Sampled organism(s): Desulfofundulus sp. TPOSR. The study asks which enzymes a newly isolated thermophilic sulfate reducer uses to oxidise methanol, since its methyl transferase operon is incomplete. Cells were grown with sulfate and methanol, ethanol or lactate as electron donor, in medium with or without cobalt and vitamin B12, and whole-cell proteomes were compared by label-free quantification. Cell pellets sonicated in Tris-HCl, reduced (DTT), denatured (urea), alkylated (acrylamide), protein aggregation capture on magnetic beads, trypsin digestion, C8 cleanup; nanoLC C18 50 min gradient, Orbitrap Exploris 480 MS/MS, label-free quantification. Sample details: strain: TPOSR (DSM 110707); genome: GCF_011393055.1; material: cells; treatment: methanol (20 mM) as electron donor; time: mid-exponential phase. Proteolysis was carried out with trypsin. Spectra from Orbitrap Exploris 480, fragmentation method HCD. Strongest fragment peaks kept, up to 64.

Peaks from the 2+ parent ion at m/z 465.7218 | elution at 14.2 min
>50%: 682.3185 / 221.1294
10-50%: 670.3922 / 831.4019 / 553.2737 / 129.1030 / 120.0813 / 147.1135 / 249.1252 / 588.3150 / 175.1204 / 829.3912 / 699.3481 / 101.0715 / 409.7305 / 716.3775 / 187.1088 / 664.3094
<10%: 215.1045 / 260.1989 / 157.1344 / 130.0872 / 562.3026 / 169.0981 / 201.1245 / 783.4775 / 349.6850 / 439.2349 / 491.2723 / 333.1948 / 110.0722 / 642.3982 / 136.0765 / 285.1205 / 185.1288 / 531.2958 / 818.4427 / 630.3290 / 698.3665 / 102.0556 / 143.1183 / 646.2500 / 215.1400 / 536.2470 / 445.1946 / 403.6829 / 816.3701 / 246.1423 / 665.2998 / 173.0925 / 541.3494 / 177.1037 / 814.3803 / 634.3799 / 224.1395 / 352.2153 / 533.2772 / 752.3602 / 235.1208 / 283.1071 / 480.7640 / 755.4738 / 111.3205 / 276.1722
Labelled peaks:
mz,ion
175.12,y1
276.17,y2
439.23,y3
553.27,y4
682.32,y5
829.39,y6
249.13,b2
536.25,y4-17
664.31,y5-18
665.30,y5-17
221.13,a2
102.06,E immonium
120.08,F immonium
136.08,Y immonium
Best match: TFENYTR
Reliability: 99%
Runners-up: n/a
Molecular formula: C41H59N11O14
Mass error: +5.1 ppm
Cleavages seen: 6 of 6
From protein: 3-deoxy-D-arabinoheptulosonate-7-phosphate synthase (SAMN02745219_02016, A0A1M6HH23)
Protein positions: 241-247
Precursor neutral mass: 929.429 Da
Residues the ladder does not order: none